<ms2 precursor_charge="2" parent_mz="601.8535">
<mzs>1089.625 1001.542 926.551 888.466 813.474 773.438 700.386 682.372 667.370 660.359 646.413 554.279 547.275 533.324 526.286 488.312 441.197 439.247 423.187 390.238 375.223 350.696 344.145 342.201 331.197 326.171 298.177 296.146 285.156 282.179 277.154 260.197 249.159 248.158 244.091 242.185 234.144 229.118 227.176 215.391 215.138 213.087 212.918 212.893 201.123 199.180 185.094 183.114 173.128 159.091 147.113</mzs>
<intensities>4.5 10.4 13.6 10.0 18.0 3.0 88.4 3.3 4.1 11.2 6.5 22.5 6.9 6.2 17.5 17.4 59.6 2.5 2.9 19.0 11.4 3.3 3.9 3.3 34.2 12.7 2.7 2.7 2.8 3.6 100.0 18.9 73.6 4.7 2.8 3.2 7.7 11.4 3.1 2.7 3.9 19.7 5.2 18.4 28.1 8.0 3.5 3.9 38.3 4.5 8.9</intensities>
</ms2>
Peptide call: IYLIPDIDLK 0.99
Molecular formula: C58H95N11O16
Mass error: -2.8 ppm
Explained intensity: 71%
Bonds covered: 8 of 9
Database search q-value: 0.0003
Taxon: Homo sapiens
Observed mass: 1201.692 Da
Residues whose order the peaks leave open: P5-D6
Peaks accounted for:
mz,ion
147.113,y1
199.180,int LI-CO
201.123,int DI-CO
213.087,int PD
227.176,int LI
229.118,int DI
242.185,y2-H2O
249.159,a2
260.197,y2
277.154,b2
326.171,int IPD
342.201,int IDL
344.145,int DID
350.696,y6^2+
375.223,y3
390.238,b3
441.197,int PDID
488.312,y4
554.279,int PDIDL
682.372,y6-H2O
700.386,y6
813.474,y7
926.551,y8
1089.625,y9

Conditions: Sample source (organism): Homo sapiens. Recorded for this sample: material: cells; extract: streptavidin pull-down of biotinylated proteins. Digested with trypsin. The data come from Q Exactive HF. Where isotope peaks gave a fragment's charge, it was converted to its singly charged m/z.